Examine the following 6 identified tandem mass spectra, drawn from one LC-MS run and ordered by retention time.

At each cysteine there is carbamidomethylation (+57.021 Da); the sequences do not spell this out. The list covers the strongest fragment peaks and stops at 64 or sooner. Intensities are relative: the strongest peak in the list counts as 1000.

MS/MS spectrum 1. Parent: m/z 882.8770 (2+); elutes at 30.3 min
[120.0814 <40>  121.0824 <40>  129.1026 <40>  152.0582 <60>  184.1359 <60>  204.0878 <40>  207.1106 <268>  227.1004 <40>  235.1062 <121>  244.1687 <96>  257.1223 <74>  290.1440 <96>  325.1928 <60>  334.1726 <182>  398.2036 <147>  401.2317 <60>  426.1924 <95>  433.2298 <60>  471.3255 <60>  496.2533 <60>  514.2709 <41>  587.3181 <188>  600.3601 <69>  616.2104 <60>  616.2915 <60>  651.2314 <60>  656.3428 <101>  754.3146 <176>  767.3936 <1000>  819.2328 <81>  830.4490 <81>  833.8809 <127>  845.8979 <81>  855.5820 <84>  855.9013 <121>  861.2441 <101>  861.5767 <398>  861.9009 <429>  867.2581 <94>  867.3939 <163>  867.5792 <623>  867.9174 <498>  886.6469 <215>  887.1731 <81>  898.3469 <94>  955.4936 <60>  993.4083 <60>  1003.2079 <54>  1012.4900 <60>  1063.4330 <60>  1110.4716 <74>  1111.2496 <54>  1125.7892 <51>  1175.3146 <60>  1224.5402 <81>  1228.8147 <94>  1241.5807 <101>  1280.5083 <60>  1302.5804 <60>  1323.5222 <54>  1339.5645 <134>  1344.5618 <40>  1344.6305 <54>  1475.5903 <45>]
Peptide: (pyro)-QTNVDNGGEIS(ph)PTVDR
Estimated confidence: high
Other possibilities: none in contention
Peak labels:
y2: 290.1440
y5: 587.3181
y6: 754.3146
y7: 867.3939
y10: 1110.4716
y11: 1224.5402
y12: 1339.5645
b4: 426.1924
b9: 898.3469
b14: 1475.5903
y6-H3PO4: 656.3428
y9-H3PO4: 955.4936
y10-H3PO4: 1012.4900
y12-H3PO4: 1241.5807
b10-H2O: 993.4083
a4: 398.2036
precursor-H3PO4++: 833.8809

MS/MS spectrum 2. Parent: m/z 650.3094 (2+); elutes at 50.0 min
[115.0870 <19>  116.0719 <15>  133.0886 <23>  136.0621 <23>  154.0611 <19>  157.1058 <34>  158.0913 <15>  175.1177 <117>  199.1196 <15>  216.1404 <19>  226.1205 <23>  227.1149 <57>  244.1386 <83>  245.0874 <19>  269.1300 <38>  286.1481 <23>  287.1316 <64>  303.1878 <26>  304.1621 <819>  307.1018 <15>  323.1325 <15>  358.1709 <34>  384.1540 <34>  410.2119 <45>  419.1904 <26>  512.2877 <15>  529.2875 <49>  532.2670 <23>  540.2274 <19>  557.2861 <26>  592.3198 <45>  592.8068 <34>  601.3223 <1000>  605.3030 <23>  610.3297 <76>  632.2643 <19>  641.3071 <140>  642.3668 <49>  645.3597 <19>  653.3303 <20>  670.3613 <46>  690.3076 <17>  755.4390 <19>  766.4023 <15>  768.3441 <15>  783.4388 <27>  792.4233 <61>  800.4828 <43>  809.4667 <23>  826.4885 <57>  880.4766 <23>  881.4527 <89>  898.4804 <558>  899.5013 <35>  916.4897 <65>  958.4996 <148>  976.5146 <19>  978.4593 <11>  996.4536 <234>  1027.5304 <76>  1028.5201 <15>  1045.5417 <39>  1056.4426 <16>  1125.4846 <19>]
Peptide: RSPS(ph)FILDER
Estimated confidence: fairly high
Other possibilities: RS(ph)PSFILDER (very low)
Peak labels, taking the likeliest candidate:
y1: 175.1177
y2: 304.1621
y3: 419.1904
y4: 532.2670
y5: 645.3597
y6: 792.4233
b2: 244.1386
b6: 768.3441
b8: 996.4536
b9: 1125.4846
y1-NH3: 158.0913
y2-H2O: 286.1481
y2-NH3: 287.1316
y8-H3PO4: 958.4996
y9-H3PO4: 1045.5417
b2-NH3: 227.1149
b4-H3PO4: 410.2119
b5-H3PO4: 557.2861
b6-H3PO4: 670.3613
b7-H3PO4: 783.4388
b8-H3PO4: 898.4804
b8-H2O: 978.4593
b9-H3PO4: 1027.5304
precursor-H3PO4++: 601.3223
precursor-H2O++: 641.3071

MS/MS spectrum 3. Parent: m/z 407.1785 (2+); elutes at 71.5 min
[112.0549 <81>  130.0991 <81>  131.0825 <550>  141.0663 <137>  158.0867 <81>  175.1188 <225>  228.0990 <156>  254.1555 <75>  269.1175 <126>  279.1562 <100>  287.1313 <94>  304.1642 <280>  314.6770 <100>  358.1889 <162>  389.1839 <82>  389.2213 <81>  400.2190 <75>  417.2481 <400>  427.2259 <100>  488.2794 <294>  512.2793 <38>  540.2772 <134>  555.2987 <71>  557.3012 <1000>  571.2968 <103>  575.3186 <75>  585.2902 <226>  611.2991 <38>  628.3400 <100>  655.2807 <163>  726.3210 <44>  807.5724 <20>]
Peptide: SAS(ph)ALER
Estimated confidence: high
Other possibilities: none in contention
Peak labels:
y1: 175.1188
y2: 304.1642
y3: 417.2481
y4: 488.2794
y5: 655.2807
y6: 726.3210
y2-NH3: 287.1313
y3-NH3: 400.2190
y5-H3PO4: 557.3012
y5-H3PO4++: 279.1562
y6-H3PO4: 628.3400
y6-H3PO4++: 314.6770
b2-H2O: 141.0663
b3-H3PO4: 228.0990
a2: 131.0825
precursor-H3PO4++: 358.1889

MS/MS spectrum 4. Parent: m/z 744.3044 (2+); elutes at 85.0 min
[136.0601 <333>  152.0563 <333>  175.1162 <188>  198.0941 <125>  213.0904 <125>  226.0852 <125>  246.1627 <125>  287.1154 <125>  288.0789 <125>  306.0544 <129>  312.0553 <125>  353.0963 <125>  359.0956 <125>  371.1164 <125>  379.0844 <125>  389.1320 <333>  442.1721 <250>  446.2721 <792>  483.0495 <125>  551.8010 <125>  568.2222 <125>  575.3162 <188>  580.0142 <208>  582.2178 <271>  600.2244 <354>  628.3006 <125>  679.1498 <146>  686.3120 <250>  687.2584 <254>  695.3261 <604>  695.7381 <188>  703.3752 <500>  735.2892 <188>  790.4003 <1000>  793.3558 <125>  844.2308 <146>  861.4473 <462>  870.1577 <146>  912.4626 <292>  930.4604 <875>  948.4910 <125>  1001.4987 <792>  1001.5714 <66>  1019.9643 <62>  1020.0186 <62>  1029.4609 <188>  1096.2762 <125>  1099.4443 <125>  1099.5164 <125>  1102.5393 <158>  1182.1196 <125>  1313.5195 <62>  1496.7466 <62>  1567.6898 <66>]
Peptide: DGDTAS(ph)ASQETVAR
Estimated confidence: high
Other possibilities: none in contention
Peak labels:
y1: 175.1162
y4: 446.2721
y5: 575.3162
y6: 703.3752
y7: 790.4003
y8: 861.4473
b3: 288.0789
b4: 389.1320
y9-H3PO4: 930.4604
y10-H3PO4: 1001.4987
y11-H3PO4: 1102.5393
b4-H2O: 371.1164
b7-H3PO4: 600.2244
b8-H3PO4: 687.2584
precursor-H3PO4++: 695.3261
precursor-H2O++: 735.2892

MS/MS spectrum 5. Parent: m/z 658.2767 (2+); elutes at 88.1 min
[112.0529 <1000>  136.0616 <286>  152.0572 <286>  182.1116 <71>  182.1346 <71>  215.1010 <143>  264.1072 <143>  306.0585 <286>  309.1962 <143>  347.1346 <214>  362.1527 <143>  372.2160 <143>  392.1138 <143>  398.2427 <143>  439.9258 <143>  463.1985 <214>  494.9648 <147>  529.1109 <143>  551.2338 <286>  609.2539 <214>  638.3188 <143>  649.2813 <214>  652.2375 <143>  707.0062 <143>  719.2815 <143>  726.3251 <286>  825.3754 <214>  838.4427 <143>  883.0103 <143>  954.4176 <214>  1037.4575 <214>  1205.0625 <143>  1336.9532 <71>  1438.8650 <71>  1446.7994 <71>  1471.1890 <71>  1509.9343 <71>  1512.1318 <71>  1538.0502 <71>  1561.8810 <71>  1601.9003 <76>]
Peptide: VDM(ox)EVETAT(ph)PK
Estimated confidence: fairly high
Other possibilities: VDM(ox)EVET(ph)ATPK (very low)
Organism: Arabidopsis thaliana
Peak labels, taking the likeliest candidate:
y7: 825.3754
y8: 954.4176
y9++: 551.2338
b2: 215.1010
b6: 719.2815
y4-H3PO4: 398.2427
y9-CH4SO: 1037.4575
precursor-H2O++: 649.2813

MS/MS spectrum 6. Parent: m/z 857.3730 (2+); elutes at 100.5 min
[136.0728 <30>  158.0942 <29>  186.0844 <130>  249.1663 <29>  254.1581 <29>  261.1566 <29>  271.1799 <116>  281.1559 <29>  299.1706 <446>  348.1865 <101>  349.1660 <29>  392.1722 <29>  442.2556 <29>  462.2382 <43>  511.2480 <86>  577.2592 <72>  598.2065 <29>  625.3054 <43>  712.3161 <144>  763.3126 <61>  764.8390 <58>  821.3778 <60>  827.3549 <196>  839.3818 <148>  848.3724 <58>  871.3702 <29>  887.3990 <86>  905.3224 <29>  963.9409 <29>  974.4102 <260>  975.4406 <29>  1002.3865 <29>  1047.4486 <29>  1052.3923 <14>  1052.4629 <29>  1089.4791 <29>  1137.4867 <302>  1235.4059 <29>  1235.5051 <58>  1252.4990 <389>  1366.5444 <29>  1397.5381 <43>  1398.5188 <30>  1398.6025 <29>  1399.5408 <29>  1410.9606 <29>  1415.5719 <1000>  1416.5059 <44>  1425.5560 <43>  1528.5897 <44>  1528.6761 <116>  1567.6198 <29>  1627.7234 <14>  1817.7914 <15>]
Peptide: NAIYDYFDSNYSNK
Estimated confidence: high
Other possibilities: none in contention
Peak labels:
y2: 261.1566
y3: 348.1865
y4: 511.2480
y5: 625.3054
y6: 712.3161
y7: 827.3549
y8: 974.4102
y9: 1137.4867
y10: 1252.4990
y11: 1415.5719
y12: 1528.6761
y12++: 764.8390
b2: 186.0844
b3: 299.1706
b4: 462.2382
b5: 577.2592
b7: 887.3990
b11: 1366.5444
b13: 1567.6198
y10-NH3: 1235.5051
y11-H2O: 1397.5381
b3-H2O: 281.1559
a2: 158.0942
a3: 271.1799
precursor-H2O++: 848.3724
immonium Y: 136.0728

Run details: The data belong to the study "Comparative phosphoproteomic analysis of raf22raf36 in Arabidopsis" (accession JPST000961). Organism(s): Arabidopsis thaliana. The peptides come from proteins digested with trypsin. Spectra were acquired on TripleTOF 5600.